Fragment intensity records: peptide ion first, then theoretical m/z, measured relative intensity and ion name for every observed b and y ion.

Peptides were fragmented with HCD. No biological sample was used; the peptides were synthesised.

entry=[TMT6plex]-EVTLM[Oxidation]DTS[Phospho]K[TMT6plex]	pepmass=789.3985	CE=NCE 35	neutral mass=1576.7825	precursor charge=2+
Ion m/z	height	Ion
359.213	999	b1
376.276	629	y1
458.281	779	b2
543.274	60	y2
559.329	629	b3
644.322	80	y3
672.413	509	b4
819.448	90	b5
934.475	270	b6

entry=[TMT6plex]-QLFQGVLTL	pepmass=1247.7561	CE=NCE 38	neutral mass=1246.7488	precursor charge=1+
Ion m/z	height	Ion
233.150	10	y2
358.229	999	b1
471.313	639	b2
618.381	370	b3
746.440	270	b4
803.461	400	b5
902.530	140	b6
1015.614	40	b7

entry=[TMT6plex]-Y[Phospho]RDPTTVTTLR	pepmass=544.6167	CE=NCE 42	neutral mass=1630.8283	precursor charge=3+
Ion m/z	height	Ion
175.119	639	y1
288.203	80	y2
315.154	320	b2++
372.668	999	b3++
389.251	80	y3
471.718	30	b5++
473.200	90	b1
490.298	230	y4
571.776	40	b7++
589.367	160	y5
622.300	20	b8++
629.301	50	b2
690.414	170	y6
744.328	50	b3
791.462	50	y7
888.515	260	y8

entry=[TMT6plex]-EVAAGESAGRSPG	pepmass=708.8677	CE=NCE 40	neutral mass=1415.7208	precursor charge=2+
Ion m/z	height	Ion
173.092	999	y2
260.124	320	y3
416.225	70	y4
473.247	70	y5
529.318	679	b3
544.284	120	y6
579.309	440	b10++
600.355	589	b4
622.825	80	b11++
631.316	430	y7
657.377	360	b5
760.358	60	y8
786.419	609	b6
817.380	270	y9
873.452	310	b7
888.417	380	y10
944.489	120	b8
1001.510	200	b9

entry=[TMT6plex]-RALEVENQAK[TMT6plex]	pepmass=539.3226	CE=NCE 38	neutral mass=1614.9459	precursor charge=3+
Ion m/z	height	Ion
193.639	70	b1++
229.158	40	b2++
350.221	629	b4++
376.276	999	y1
399.755	190	b5++
447.313	979	y2
464.277	599	b6++
521.298	320	b7++
575.371	280	y3
585.327	310	b8++
620.846	90	b9++
689.414	340	y4
699.435	250	b4
798.503	90	b5
818.457	120	y5
917.525	40	y6
927.546	140	b6
1041.589	130	b7

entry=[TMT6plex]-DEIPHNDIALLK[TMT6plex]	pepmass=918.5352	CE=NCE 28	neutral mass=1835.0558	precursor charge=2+
Ion m/z	height	Ion
345.197	100	b1
376.276	240	y1
468.243	20	b6++
474.240	390	b2
489.360	120	y2
576.851	30	y8++
587.324	999	b3
602.444	70	y3
617.817	50	b9++
625.377	200	y9++
673.481	120	y4
674.359	50	b10++
681.919	20	y10++
684.377	40	b4
746.440	30	y11++
786.565	190	y5
821.435	70	b5
901.592	50	y6
935.478	20	b6
1015.635	80	y7
1050.505	130	b7
1152.694	50	y8
1234.627	60	b9
1249.747	779	y9
1347.711	50	b10
1362.831	50	y10
1460.795	70	b11
1491.873	30	y11

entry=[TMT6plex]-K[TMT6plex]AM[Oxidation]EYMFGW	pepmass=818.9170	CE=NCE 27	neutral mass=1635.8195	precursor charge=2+
Ion m/z	height	Ion
205.097	150	y1
262.119	150	y2
409.187	120	y3
467.775	140	b4++
540.228	30	y4
549.307	280	b5++
587.428	70	b1
614.827	819	b6++
658.465	30	b2
688.361	999	b7++
716.872	649	b8++
805.501	20	b3
934.543	30	b4
1097.607	50	b5
1228.647	80	b6
1375.715	20	b7

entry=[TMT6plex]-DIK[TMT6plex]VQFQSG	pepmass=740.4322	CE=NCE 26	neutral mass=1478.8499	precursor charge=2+
Ion m/z	height	Ion
291.130	40	y3
345.197	150	b1
438.198	20	y4
457.807	100	b4++
458.281	70	b2
521.837	400	b5++
566.257	20	y5
595.371	360	b6++
659.400	999	b7++
665.325	10	y6
702.916	400	b8++
815.539	80	b3
914.608	90	b4
1022.583	40	y7
1042.666	100	b5
1135.667	90	y8
1189.734	50	b6